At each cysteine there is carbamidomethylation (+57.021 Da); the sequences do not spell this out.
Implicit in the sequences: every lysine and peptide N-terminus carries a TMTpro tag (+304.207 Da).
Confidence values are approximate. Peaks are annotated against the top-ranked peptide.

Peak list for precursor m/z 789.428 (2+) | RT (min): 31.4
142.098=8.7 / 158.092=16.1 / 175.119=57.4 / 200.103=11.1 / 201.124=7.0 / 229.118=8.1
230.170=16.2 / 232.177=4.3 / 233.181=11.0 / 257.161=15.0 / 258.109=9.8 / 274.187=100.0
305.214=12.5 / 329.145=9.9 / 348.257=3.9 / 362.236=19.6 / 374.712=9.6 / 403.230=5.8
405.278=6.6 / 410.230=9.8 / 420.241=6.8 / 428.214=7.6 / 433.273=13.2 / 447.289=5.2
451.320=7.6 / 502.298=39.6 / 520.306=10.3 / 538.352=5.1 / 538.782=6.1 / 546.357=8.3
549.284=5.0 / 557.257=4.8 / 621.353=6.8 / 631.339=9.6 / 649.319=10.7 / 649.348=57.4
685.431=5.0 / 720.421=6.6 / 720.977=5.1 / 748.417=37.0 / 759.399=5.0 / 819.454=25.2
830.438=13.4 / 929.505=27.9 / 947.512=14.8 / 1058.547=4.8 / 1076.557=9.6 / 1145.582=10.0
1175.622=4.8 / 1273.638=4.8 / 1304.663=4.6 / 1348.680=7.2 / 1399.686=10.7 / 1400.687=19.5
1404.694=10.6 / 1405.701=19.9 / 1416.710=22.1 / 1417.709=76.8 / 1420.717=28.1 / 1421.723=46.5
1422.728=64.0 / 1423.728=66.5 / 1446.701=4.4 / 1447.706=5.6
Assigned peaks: 175.119 y1+, 274.187 y2+, 502.298 y4+, 631.339 y5+, 759.399 y7+, 830.438 y8+, 748.417 b4+, 819.454 b5+, 947.512 b7+, 1076.557 b8+, 538.782 b8++, 1304.663 b10+, 158.092 y1-NH3+, 257.161 y2-NH3+, 549.284 y10-H2O++, 929.505 b7-H2O+, 1058.547 b8-H2O+, 348.257 a1+, 200.103 internal AGA, 258.109 internal EAG, 329.145 internal EAGA, 305.214 intact tag
Best hit: ASREAGAEEVVR
Estimated confidence: 0.85
Alternatives: ASREAGAEVEVR - 0.05
Mods: only the fixed ones
Cleavages seen: 6 of 11
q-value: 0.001
Protein match: Jade family PHD finger 2 (Jade2, A0ABK0LGP6)
Residues: 869-880
Species: Rattus norvegicus
Observed mass: 1576.841 Da
Order taken from the database: A1-E4, G6-A7, E9-V10

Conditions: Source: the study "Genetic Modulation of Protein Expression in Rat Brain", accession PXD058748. The sample was taken from Rattus norvegicus. The sample: material: whole brain. Proteolysis: trypsin. Instrument: Orbitrap Fusion (fragmentation by HCD).